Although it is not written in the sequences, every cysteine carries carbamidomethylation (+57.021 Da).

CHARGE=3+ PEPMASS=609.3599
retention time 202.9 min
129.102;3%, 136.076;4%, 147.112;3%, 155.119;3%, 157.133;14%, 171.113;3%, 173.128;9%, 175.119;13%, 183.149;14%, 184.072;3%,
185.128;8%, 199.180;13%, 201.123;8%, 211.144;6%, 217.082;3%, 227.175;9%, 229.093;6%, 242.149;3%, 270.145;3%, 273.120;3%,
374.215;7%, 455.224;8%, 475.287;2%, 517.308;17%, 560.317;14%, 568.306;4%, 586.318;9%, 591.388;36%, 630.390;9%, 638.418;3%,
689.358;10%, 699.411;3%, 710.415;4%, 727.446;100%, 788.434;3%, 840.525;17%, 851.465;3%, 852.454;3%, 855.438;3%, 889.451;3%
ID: LSLSNAISTVLPITQLR, probability 0.99
PTMs: none | Chemical formula: C81H144N22O25 | Theoretical neutral mass: 1825.0673 Da | Precursor error: -5.2 ppm | Explained intensity: 61% | From protein: Dynein heavy chain, cytosolic (DYNC1H1, H0ZRE3) | Taxon: Taeniopygia guttata | Observed mass: 1825.058 Da
Fragment matches: y6+ = 727.446, y4+ = 517.308, y7+ = 840.525, internal LP-CO = 183.149, internal AI-CO = 157.133, y1+ = 175.119, a2+ = 173.128, y5+ = 630.390, b6+ = 586.318, internal AI = 185.128, b2+ = 201.123, internal LP = 211.144, b6-H2O+ = 568.306, y6-NH3+ = 710.415, internal SNA = 273.120, internal QL = 242.149

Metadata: Sample: Taeniopygia guttata. Conditions of this sample: run type: fraction series; extract: RIPA buffer protein extract, SDS-PAGE in-gel tryptic digest. The proteins underwent trypsin digestion. Tandem mass spectra were obtained on Q Exactive by means of HCD fragmentation.